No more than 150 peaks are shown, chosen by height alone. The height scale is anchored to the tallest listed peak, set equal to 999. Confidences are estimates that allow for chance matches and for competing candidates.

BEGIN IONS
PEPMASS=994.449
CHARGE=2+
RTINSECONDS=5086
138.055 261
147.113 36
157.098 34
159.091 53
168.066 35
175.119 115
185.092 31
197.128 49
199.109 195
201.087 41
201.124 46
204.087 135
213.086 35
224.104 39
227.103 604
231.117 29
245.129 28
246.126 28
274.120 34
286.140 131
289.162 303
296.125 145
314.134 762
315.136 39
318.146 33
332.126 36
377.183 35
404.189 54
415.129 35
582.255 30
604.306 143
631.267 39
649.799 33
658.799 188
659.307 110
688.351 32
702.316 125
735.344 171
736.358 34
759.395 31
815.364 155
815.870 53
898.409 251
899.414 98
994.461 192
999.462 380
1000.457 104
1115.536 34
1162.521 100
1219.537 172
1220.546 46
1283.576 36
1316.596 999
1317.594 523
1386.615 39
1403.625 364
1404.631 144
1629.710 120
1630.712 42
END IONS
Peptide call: C[Carbamidomethyl]VVPESPGYTYMSLDGGR [99%]
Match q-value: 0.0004; Observed mass: 1986.883 Da
Ions assigned:
- 175.12: y1
- 289.16: y3
- 404.19: y4
- 604.31: y6
- 735.34: y7
- 898.41: y8
- 999.46: y9
- 1162.52: y10
- 1219.54: y11
- 1316.60: y12
- 658.80: y12²⁺
- 1403.63: y13
- 702.32: y13²⁺
- 1629.71: y15
- 815.36: y15²⁺
- 649.80: y12-H2O²⁺
- 1386.62: y13-NH3
- 157.10: internal SP-CO
- 185.09: internal SP
- 197.13: internal VP
- 199.11: internal PE-CO
- 201.12: internal SL
- 227.10: internal PE
- 286.14: internal LDG
- 296.13: internal PES-H2O
- 314.13: internal PES
- 318.15: internal PGY
- 582.26: internal PGYTY
- 315.14: internal PES isotope
- 815.87: y15²⁺ isotope
- 899.41: y8 isotope
- 1220.55: y11 isotope
- 1317.59: y12 isotope
- 1404.63: y13 isotope
- 1630.71: y15 isotope

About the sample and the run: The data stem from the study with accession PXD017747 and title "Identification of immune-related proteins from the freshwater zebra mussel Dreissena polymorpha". Sample from Dreissena polymorpha. The peptides result from digestion with trypsin. Mass spectrometer: Q Exactive HF.